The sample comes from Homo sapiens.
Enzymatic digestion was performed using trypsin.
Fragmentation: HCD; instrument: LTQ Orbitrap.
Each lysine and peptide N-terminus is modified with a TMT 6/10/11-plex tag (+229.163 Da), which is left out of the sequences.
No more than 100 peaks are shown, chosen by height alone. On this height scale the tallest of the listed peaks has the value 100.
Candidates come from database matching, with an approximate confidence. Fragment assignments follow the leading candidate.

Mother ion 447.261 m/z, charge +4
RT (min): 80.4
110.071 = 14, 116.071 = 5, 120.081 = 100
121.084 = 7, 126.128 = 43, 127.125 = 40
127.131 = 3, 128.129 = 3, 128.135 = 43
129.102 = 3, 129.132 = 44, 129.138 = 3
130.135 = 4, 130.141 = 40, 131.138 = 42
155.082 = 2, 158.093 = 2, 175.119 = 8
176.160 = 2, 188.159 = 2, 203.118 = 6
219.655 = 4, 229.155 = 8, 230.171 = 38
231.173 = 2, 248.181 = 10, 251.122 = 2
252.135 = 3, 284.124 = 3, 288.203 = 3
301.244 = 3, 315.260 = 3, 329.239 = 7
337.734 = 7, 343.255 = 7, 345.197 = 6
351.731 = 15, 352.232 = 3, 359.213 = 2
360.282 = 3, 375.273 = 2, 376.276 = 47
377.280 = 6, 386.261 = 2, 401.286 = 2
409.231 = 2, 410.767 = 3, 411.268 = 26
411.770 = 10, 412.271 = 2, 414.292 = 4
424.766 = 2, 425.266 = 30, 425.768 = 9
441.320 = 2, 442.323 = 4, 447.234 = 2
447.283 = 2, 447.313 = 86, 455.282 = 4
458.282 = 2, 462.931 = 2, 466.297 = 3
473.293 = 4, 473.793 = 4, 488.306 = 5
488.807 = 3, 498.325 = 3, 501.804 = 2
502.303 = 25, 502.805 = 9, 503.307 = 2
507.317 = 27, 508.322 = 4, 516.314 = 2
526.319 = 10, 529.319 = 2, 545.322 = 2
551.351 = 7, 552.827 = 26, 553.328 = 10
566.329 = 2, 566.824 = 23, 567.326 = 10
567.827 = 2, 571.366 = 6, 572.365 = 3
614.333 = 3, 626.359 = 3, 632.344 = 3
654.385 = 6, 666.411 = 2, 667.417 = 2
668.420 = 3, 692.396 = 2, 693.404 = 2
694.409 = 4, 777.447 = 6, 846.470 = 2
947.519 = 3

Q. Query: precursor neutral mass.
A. Computed: 1785.015 Da. Method: (m/z − 1.00728) × 4.

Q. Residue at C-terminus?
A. Lysine, written K.

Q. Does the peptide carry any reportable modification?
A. No, none.

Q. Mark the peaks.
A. F immonium at 120.081, F immonium isotope at 121.084, reporter at 126.128, reporter at 127.125, reporter at 127.131, reporter at 128.129, reporter at 128.135, reporter at 129.132, reporter at 129.138, reporter at 130.135, reporter at 130.141, reporter at 131.138, internal-PG at 155.082, intact tag at 230.171, intact tag isotope at 231.173, internal-PGE at 284.124, b1 at 345.197, b2(2+) at 351.731, b2(2+) isotope at 352.232, y1 at 376.276, y1 isotope at 377.280, b3(2+) at 425.266, b3(2+) isotope at 425.768, b5(2+) at 502.303, b5(2+) isotope at 502.805, b5(2+) 2nd isotope at 503.307, y2 at 507.317, y2 isotope at 508.322, b6(2+) at 566.824, b6(2+) isotope at 567.326, b6(2+) 2nd isotope at 567.827, y3 at 654.385

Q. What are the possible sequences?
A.
* DKFPGEFMK 0.99